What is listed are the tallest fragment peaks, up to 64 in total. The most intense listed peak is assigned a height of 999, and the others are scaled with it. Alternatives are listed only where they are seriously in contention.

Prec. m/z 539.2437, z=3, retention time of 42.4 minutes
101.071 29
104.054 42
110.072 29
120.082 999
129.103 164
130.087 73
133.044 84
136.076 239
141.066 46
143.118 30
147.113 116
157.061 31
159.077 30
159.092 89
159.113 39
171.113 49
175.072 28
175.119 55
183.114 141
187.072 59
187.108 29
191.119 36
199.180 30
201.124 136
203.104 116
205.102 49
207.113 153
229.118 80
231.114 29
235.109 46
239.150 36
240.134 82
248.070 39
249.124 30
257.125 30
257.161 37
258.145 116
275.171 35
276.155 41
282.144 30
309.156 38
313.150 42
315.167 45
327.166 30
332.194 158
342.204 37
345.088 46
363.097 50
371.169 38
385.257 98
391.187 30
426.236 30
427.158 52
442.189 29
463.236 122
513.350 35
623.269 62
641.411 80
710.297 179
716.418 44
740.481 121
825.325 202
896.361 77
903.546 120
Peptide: LGSSVEFADSC[Carbamidomethyl]MGQK
Assignment confidence: confident
Modifications: carbamidomethylation on C11
Molecular formula: C66H106N18O25S2
Calculated monoisotopic mass: 1614.7018 Da
Precursor error: +4.6 ppm
Bond coverage: 10 of 14
Stretches of unproven order: L1-G2, S4-F7
Interpreted peaks: immonium F at 120.082, y7 at 825.325, y6 at 710.297, y1-H2O at 129.103, y3 at 332.194, internal VE-CO at 201.124, y4 at 463.236, y1 at 147.113, b3 at 258.145, immonium C(cam) at 133.044, b3-H2O at 240.134, internal VE at 229.118, y8 at 896.361, y1-NH3 at 130.087, y5 at 623.269, internal AD at 187.072, internal DSC[Carbamidomethyl] at 363.097, b2 at 171.113, internal DSC[Carbamidomethyl]-H2O at 345.088, y3-NH3 at 315.167, immonium M at 104.054, internal SC[Carbamidomethyl] at 248.070, internal SV-CO at 159.113, y2-H2O at 257.161, y2 at 275.171, internal SS-H2O at 157.061, internal AD-CO at 159.077, b5-H2O at 426.236, b4-H2O at 327.166, a2 at 143.118, immonium Q at 101.071, internal SV at 187.108, internal SS at 175.072

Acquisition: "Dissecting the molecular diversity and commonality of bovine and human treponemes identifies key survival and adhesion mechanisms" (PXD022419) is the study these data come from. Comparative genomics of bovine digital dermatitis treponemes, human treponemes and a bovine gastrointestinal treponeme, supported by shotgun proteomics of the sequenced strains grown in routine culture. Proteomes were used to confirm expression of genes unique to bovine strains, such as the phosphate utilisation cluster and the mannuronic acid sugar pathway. Sample details: material: cell pellet. Protein digestion was performed with trypsin. The experiment used Q Exactive as its mass spectrometer.